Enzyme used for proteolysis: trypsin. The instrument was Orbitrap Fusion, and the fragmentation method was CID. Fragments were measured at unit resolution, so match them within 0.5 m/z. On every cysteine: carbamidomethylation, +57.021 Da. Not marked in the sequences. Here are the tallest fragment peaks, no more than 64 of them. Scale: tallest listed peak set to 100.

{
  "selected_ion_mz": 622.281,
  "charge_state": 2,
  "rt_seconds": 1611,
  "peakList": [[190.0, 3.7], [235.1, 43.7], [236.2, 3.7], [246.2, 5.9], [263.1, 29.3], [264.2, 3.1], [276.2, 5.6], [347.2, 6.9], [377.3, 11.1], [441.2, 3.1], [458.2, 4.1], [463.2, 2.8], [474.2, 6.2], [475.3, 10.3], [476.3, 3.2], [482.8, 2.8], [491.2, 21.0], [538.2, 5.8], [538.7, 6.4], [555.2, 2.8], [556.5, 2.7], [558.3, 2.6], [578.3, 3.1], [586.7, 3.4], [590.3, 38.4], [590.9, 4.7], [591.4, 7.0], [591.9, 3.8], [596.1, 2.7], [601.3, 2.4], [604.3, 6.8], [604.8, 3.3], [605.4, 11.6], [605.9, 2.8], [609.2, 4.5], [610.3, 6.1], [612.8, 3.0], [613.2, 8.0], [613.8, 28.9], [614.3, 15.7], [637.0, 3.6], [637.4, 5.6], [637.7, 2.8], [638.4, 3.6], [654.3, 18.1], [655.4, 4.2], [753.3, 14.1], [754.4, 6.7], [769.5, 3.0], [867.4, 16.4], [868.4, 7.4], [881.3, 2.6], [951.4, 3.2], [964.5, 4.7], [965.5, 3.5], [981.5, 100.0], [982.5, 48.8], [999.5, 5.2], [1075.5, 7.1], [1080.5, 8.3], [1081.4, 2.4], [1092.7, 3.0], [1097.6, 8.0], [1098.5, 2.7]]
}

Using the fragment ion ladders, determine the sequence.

The precursor at m/z 622.281, charge 2+, has a neutral mass of 1242.547 Da.

Start at 19.018 (water plus a proton) and follow the y series from the C-terminus:
y2 276.2: +257.2 = a gap that may be A + W, or C(+57.02) + P, or E + K/Q, or R + T (this step gives no order)
y3 347.2: +71.0 = A
y4 475.3: +128.1 = K/Q
y5 590.3: +115.0 = D
y6 753.3: +163.0 = Y
y7 867.4: +114.1 = N
y8 981.5: +114.1 = N
y9 1080.5: +99.0 = V
The whole peptide (MH+) lies 163.1 above the last y ion, matching Y

Start at 1.007 (a proton) and follow the b series from the N-terminus:
b2 263.1: +262.1 = a gap that may be D + F, or D + M(+15.99), or M + M, or V + Y (this step gives no order)
b3 377.3: +114.2 = N
b4 491.2: +113.9 = N
b5 654.3: +163.1 = Y
b6 769.5: +115.2 = D
b? 1097.6: +328.1 = an unassigned stretch
How far from the last b ion to MH+ minus water? 127.9 = K/Q

Between the cleavages of b 1097.6 and y 276.2, by the precursor mass: 129.2 = E

It matches YVNNYDQAEK, which is 1242.552 Da by calculation. The masses do not tell K from Q, so that choice is not read from the ladders.

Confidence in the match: near certain
Labelled peaks: 276.2 (y(2)), 347.2 (y(3)), 475.3 (y(4)), 590.3 (y(5)), 753.3 (y(6)), 867.4 (y(7)), 981.5 (y(8)), 1080.5 (y(9)), 263.1 (b(2)), 377.3 (b(3)), 491.2 (b(4)), 654.3 (b(5)), 769.5 (b(6)), 1097.6 (b(9)), 458.2 (y(4)-NH3), 474.2 (b(4)-NH3), 951.4 (b(8)-NH3), 235.1 (a(2)), 463.2 (a(4)), 613.2 (parent-H2O++), 476.3 (y(4) iso1), 655.4 (b(5) iso1), 754.4 (y(6) iso1), 868.4 (y(7) iso1), 982.5 (y(8) iso1), 1081.4 (y(9) iso1), 1098.5 (b(9) iso1)